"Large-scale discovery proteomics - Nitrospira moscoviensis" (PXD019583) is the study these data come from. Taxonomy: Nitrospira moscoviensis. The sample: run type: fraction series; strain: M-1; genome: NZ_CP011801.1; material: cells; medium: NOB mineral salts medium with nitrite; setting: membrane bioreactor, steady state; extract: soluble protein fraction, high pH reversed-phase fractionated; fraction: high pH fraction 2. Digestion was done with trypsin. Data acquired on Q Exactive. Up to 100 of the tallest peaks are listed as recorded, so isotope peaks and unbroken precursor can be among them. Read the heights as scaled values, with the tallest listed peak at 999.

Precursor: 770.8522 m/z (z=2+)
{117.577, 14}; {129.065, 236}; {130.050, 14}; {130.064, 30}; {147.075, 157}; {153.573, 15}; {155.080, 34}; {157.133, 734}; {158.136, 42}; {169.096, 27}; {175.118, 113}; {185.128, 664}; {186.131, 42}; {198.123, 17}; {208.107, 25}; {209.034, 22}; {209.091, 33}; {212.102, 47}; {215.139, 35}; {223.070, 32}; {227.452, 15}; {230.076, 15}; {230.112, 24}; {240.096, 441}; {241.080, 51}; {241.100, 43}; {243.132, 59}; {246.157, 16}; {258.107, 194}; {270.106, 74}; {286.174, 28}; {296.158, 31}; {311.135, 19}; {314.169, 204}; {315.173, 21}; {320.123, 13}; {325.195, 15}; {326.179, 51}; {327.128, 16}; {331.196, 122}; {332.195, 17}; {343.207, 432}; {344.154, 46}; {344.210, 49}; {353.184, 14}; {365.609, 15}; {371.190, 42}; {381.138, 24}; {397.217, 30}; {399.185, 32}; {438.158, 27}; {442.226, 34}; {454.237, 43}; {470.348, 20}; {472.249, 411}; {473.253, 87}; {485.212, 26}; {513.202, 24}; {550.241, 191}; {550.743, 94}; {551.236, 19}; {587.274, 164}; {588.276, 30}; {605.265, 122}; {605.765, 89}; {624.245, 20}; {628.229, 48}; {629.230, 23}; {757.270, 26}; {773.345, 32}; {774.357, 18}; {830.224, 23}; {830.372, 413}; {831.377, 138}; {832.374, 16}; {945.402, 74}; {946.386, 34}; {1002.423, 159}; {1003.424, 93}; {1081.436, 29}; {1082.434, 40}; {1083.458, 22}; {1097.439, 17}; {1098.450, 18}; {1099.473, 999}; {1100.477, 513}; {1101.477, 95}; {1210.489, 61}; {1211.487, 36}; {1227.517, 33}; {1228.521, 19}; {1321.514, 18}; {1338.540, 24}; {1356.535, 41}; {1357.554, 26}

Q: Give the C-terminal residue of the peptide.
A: Arginine, written R.

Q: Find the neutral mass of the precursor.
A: (m/z − 1.00728) × 2 = 1539.690 Da.

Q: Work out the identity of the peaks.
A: 175.118 y1, 246.157 y2, 343.207 y3, 472.249 y4, 587.274 y5, 830.372 y7, 945.402 y8, 1002.423 y9, 1099.473 y10, 550.241 y10^2, 185.128 b2, 314.169 b3, 442.226 b4, 325.195 y3-18, 326.179 y3-17, 454.237 y4-18, 605.265 y11-18^2, 296.158 b3-18, 157.133 a2, 286.174 a3, 155.080 int. PG, 169.096 int. PA, 215.139 int. LE-28, 230.076 int. GDG, 230.112 int. EQ-28, 240.096 int. EQ-18, 243.132 int. LE, 258.107 int. EQ, 270.106 int. PGD, 327.128 int. PGDG, 371.190 int. LEQ, 628.229 int. PGDGWD, 158.136 a2+i, 186.131 b2+i, 241.100 int. EQ-18+i, 315.173 b3+i, 344.210 y3+i, 473.253 y4+i, 550.743 y10^2+i, 588.276 y5+i, 605.765 y11-18^2+i, 629.230 int. PGDGWD+i, 831.377 y7+i, 832.374 y7+2i, 1003.424 y9+i, 1100.477 y10+i, 1101.477 y10+2i

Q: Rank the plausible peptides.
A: ALEQPGDGWDEPAR
Match probability: 0.99

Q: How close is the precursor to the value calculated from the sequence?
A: m/z calculated: 770.8550. Resulting error: -3.6 ppm.

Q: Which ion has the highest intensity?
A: The annotation at m/z 1099.473 is y10, which stands for the last 10 residues (PGDGWDEPAR), charge 1+.

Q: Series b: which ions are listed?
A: b2, b3 and b4.

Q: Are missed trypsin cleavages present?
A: None were missed.